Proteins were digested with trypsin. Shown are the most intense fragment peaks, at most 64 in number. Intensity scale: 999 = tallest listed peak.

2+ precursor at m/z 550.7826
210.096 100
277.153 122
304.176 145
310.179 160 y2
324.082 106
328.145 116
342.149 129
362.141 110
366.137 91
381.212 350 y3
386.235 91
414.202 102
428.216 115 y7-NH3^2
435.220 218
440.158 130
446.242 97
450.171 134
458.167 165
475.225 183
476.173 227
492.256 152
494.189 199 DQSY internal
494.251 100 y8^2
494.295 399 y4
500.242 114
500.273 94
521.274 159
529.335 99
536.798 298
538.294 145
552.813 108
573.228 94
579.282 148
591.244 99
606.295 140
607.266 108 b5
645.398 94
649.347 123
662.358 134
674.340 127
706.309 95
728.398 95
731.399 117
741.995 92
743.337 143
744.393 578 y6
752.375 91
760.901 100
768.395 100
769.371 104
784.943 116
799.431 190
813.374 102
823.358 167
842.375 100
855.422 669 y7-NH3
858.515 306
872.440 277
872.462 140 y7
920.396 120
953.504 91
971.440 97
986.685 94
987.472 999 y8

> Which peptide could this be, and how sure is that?
IDQSYLAYK 99%

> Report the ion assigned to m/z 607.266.
mz=607.266; ion=b5; description=the first 5 residues (IDQSY), charge 1+

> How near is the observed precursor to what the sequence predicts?
The deviation from the calculated m/z of 550.7848 is -3.9 ppm.

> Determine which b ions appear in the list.
b5.

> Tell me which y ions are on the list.
y2, y3, y4, y6, y7 and y8.